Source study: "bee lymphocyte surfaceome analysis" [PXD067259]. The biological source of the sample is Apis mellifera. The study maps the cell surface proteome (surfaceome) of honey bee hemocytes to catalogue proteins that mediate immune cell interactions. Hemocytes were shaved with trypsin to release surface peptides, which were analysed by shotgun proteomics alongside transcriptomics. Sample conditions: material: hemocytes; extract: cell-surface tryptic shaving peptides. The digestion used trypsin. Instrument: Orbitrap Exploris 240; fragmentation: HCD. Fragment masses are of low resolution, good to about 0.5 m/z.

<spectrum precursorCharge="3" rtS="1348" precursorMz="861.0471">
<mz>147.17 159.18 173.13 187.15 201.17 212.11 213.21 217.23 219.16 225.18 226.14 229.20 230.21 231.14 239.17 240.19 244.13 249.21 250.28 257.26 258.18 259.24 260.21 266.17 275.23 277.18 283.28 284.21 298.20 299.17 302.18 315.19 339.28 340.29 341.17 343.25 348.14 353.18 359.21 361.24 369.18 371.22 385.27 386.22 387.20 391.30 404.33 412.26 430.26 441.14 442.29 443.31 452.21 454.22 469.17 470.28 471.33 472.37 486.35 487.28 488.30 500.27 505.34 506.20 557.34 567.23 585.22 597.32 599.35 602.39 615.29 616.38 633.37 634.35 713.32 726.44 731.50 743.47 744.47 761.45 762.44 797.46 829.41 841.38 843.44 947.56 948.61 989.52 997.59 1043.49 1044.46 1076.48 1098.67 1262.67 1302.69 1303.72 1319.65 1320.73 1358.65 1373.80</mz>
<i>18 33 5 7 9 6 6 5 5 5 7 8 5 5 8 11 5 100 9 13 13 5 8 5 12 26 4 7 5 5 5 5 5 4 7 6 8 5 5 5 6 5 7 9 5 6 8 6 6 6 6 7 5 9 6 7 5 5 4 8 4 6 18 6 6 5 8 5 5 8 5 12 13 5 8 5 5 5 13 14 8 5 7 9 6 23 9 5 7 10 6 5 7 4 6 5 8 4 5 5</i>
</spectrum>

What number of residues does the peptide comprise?
A total of 21 residues.

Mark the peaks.
- y1, 147.17
- y2, 275.23
- y3, 404.33
- y4, 505.34
- y5, 633.37
- y6, 761.45
- y8, 947.56
- y10, 1262.67
- b2, 277.18
- b8, 989.52
- b11, 1319.65
- y2-H2O, 257.26
- y2-NH3, 258.18
- y3-H2O, 386.22
- y4-H2O, 487.28
- y5-NH3, 616.38
- y6-H2O, 743.47
- b2-NH3, 260.21
- a2, 249.21
- b12-H2O++ or y6-NH3, 744.47
- W immonium, 159.18
- y4 13C, 506.20
- y5 13C, 634.35
- y6 13C, 762.44
- y8 13C, 948.61
- b11 13C, 1320.73

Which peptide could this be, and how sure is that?
YIMDNSHQQSDWESVQQTEQK - 99%

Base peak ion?
That peak, m/z 249.21, is a2: the first 2 residues (YI), charge 1+, minus CO.

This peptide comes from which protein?
Bee antiviral protein-1 (bap-1, A0A222LPT2), residues 1262 to 1282; it is shared, with other genes numbering 1.